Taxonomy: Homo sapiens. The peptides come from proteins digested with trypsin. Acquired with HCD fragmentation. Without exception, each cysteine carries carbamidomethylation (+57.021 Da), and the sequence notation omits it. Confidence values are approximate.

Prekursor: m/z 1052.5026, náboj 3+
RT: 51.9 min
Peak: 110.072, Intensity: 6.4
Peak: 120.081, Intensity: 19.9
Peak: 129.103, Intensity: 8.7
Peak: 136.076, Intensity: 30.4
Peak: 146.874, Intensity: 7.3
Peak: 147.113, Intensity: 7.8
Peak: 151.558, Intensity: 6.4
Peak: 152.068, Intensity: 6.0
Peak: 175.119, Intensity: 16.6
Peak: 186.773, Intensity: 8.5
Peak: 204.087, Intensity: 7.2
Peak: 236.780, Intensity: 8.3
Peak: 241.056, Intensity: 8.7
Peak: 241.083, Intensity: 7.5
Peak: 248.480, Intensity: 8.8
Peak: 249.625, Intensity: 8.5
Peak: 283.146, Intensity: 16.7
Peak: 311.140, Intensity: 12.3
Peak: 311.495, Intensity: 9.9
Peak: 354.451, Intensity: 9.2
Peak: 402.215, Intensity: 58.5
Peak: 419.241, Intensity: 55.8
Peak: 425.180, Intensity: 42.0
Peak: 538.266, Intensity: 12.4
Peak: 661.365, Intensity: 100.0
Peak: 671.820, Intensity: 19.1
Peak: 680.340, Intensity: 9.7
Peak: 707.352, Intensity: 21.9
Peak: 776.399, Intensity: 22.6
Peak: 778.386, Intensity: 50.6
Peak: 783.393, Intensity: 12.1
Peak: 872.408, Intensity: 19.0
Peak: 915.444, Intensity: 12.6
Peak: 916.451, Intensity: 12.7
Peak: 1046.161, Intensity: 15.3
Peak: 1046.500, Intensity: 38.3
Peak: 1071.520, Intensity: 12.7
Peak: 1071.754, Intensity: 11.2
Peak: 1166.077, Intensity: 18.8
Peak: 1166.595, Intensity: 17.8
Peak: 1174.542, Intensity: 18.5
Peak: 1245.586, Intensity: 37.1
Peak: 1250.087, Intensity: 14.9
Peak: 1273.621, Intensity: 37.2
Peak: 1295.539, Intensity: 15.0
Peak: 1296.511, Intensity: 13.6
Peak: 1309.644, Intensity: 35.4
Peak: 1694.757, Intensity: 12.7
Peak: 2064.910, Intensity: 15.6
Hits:
1. YFNLASQGGHILAFYNLAQMHASGTGVMR at M+1 (0.55)
2. YFNLASQ(deam)GGHILAFYNLAQMHASGTGVMR (0.30)
The 1 Da shift has two readings: isotope or deamidation.
Protein: Protein sel-1 homolog 1 (SEL1L, Q9UBV2)
Interpreted peaks (best match): 778.39 (y8), 425.18 (b3), 1046.50 (y10), 1273.62 (y24++), 1245.59 (y12), 136.08 (imm Y), 707.35 (y7), 120.08 (imm F), 1166.08 (y22++), 1174.54 (y11), 283.15 (a2), 175.12 (y1), 916.45 (y9 isotope), 915.44 (y9), 538.27 (b4), 311.14 (b2), 110.07 (imm H)